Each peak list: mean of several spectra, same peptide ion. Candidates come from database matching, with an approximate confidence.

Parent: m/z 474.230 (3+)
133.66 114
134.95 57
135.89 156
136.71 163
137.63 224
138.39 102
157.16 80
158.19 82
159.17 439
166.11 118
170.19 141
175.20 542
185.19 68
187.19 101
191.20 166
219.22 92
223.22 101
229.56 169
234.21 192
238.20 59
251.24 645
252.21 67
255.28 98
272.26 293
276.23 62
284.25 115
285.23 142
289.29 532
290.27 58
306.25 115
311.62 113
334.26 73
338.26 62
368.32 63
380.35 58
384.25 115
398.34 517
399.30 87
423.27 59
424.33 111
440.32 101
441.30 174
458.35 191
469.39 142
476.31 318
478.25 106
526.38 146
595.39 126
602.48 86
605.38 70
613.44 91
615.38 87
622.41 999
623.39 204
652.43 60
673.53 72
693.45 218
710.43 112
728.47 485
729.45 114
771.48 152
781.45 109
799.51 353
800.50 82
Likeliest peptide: LHFAGSDAFWNR
Reliability: 99%
Other contenders: nothing close
Formula: C66H89N19O17
Calculated mass: 1419.6684 Da
Explained intensity: 62%
Bond coverage: 10 of 11
Order not fixed by the main ion series: L1-H2
Peak labels:
157.16 y1-H2O
158.19 y1-NH3
159.17 imm(W)
175.20 y1
223.22 a2
238.20 y3(2+)
251.24 b2
272.26 y2-NH3
289.29 y2
380.35 b3-H2O
398.34 b3
399.30 b3 iso1
458.35 y3-NH3
469.39 b4
526.38 b5
595.39 b6-H2O
605.38 y4-NH3
613.44 b6
622.41 y4
623.39 y4 iso1
693.45 y5
710.43 b7-H2O
728.47 b7
729.45 b7 iso1
781.45 b8-H2O
799.51 b8
800.50 b8 iso1

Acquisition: Organism: Zea mays. Dissociation method: HCD. Fragments were measured at unit resolution, so match them within 0.5 m/z.